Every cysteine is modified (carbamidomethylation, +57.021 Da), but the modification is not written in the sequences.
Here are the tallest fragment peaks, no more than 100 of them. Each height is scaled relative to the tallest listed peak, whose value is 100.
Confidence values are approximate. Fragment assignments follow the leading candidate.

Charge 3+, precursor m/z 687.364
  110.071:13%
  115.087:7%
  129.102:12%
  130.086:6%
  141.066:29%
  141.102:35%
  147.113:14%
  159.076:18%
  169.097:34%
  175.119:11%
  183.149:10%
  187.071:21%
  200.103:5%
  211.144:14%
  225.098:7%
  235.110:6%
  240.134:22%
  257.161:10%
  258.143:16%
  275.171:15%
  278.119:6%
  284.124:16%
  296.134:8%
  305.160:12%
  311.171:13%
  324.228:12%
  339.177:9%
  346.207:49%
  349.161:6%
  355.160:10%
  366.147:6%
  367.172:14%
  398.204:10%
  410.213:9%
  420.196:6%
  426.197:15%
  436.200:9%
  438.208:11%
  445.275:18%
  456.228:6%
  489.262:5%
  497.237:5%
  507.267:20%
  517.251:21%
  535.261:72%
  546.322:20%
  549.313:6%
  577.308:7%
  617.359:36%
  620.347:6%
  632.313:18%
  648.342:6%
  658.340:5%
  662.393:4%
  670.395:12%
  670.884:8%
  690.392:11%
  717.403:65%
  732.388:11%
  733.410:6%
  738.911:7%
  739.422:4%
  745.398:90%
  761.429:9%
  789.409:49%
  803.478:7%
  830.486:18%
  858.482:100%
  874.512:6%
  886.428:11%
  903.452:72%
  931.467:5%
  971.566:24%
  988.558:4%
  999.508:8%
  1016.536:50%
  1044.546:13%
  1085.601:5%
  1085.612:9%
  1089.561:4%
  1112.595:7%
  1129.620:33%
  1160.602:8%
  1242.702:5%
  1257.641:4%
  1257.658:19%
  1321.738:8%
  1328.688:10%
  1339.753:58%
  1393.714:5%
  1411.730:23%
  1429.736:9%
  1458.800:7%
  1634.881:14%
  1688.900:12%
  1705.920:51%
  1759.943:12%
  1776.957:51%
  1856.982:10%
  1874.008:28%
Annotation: 903.452 is y9, 535.261 is internal PAAASH, 1339.753 is y13, 1776.957 is y18, 1705.920 is y17, 1016.536 is y10, 346.207 is y3, 789.409 is y8, 617.359 is y6, 141.102 is internal PA-CO, 169.097 is internal PA, 1129.620 is y11, 1874.008 is y19, 240.134 is internal PAA, 187.071 is b2, 546.322 is y5, 159.076 is a2, 445.275 is y4, 258.143 is y2-NH3, 284.124 is b3, 275.171 is y2, 426.197 is b5, 147.113 is y1, 211.144 is internal PL, 1634.881 is y16, 367.172 is internal AASH, 311.171 is internal PAAA, 1044.546 is b11, 110.071 is imm H, 324.228 is internal PLL, 1688.900 is y17-NH3, 1759.943 is y18-NH3, 129.102 is y1-H2O, 886.428 is y9-NH3, 732.388 is y7, 257.161 is y2-H2O, 398.204 is a5, 1856.982 is y19-NH3, 355.160 is b4, 1328.688 is b14, 183.149 is internal PL-CO, 999.508 is y10-NH3, 1321.738 is y13-H2O, 296.134 is internal ASH, 1112.595 is y11-NH3, 1458.800 is y14-H2O, 225.098 is internal SH, 738.911 is y14++, 130.086 is y1-NH3, 497.237 is b6, 931.467 is b10, 1242.702 is y12, 200.103 is internal AQ
Rank 1: ADPAAASHPLLLNGDATVAQK (confidence 0.99)
PTMs: none
Molecular formula: C89H146N26O30
Calculated mass: 2059.0698 Da
Matched intensity: 61%
Cleavages seen: 19 of 20
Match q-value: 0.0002
Precursor neutral mass: 2059.070 Da
Stretches of unproven order: A1-D2

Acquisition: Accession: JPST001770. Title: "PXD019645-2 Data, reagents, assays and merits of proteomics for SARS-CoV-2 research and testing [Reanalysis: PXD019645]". The digest was prepared with trypsin. Acquired on Orbitrap Fusion Lumos.